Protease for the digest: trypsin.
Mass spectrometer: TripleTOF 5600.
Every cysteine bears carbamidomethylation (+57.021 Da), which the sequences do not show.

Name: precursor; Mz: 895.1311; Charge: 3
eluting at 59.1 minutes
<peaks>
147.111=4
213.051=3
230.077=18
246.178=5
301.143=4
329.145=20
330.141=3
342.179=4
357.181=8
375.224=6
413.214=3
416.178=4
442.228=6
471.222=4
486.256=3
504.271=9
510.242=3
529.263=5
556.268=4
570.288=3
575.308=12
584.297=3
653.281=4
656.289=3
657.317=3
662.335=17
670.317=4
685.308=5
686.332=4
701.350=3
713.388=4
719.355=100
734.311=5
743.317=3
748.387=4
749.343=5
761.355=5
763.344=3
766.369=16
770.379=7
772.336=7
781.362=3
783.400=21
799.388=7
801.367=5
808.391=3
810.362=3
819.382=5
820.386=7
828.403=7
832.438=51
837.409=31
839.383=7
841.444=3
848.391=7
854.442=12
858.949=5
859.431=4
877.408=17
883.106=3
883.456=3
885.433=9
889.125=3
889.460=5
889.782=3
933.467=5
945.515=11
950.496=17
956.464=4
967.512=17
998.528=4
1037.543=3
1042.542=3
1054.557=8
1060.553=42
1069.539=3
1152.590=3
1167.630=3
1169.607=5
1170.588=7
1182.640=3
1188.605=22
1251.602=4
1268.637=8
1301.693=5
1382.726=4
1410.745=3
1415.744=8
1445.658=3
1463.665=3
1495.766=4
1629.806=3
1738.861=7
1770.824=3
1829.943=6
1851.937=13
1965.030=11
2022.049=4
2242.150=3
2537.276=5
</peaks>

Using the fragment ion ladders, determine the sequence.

The 3+ precursor at m/z 895.1311 corresponds to a neutral mass of 2682.371 Da.

Starting from water plus a proton (19.018), the y series reads from the C-terminus:
y1 147.111: +128.093 = K
y2 246.178: +99.067 = V
y3 375.224: +129.046 = E
y4 504.271: +129.047 = E
y5 575.308: +71.037 = A
y6 662.335: +87.027 = S
y7 719.355: +57.020 = G
y8 832.438: +113.083 = L/I
y9 945.515: +113.077 = L/I
y10 1060.553: +115.038 = D
y11 1188.605: +128.052 = Q
y12 1301.693: +113.088 = L/I
y13 1415.744: +114.051 = N
y 1829.943: +414.199 = an unassigned stretch
y 2242.150: +412.207 = an unassigned stretch
From the final y ion to the whole peptide (MH+): 441.23 = an unassigned stretch

b series from the N-terminal end, starting value H+ (1.007):
b2 230.077: +229.070 = tentatively D + N, order unknown
b3 329.145: +99.068 = V
b4 442.228: +113.083 = L/I
b5 556.268: +114.040 = N
b6 670.317: +114.049 = N
b7 783.400: +113.083 = L/I
b8 854.442: +71.042 = A
b9 967.512: +113.070 = L/I
b10 1054.557: +87.045 = S
b12 1268.637: +214.080 = tentatively D + V, order unknown
b14 1495.766: +227.129 = tentatively A + R, or L/I + N, or Q + V, order unknown
b16 1738.861: +243.095 = tentatively D + Q, or E + N, or G + W, order unknown
b17 1851.937: +113.076 = L/I
b18 1965.030: +113.093 = L/I
b19 2022.049: +57.019 = G
b 2537.276: +515.227 = an unassigned stretch
Spacing between the final b ion and MH+ minus water: 128.09 = K

Reading, N- to C-terminus: [229.070 Da]VLNNLALS[214.080 Da]NLQDLLGSAEEVK (unresolved stretches are given as masses). L is written for L/I.

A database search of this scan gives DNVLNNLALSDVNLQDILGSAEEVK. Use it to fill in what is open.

DN accounts for the 229.070 gap (calc. 229.070).
DV accounts for the 214.080 gap (calc. 214.095).
Its calculated mass is 2682.371 Da, and the precursor gives 2682.371.

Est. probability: 0.99
Peak labels: 147.111 = y1 | 246.178 = y2 | 375.224 = y3 | 504.271 = y4 | 575.308 = y5 | 662.335 = y6 | 719.355 = y7 | 832.438 = y8 | 945.515 = y9 | 1060.553 = y10 | 1188.605 = y11 | 1301.693 = y12 | 1415.744 = y13 | 1629.806 = y15 | 858.949 = y16++ | 1829.943 = y17 | 2242.150 = y21 | 230.077 = b2 | 329.145 = b3 | 442.228 = b4 | 556.268 = b5 | 670.317 = b6 | 783.400 = b7 | 854.442 = b8 | 967.512 = b9 | 1054.557 = b10 | 1268.637 = b12 | 1495.766 = b14 | 1738.861 = b16 | 1851.937 = b17 | 1965.030 = b18 | 2022.049 = b19 | 2537.276 = b24 | 486.256 = y4-H2O | 701.350 = y7-H2O | 1042.542 = y10-H2O | 1170.588 = y11-H2O | 998.528 = y19-H2O++ | 1169.607 = y22-NH3++ | 213.051 = b2-NH3 | 653.281 = b6-NH3 | 766.369 = b7-NH3 | 837.409 = b8-NH3 | 950.496 = b9-NH3 | 1037.543 = b10-NH3 | 1251.602 = b12-NH3 | 889.125 = parent-H2O+++ | 889.460 = parent-NH3+++ | 342.179 = int(LNN) | 413.214 = int(NNLA) | 416.178 = int(SDVN) | 471.222 = int(NLQD)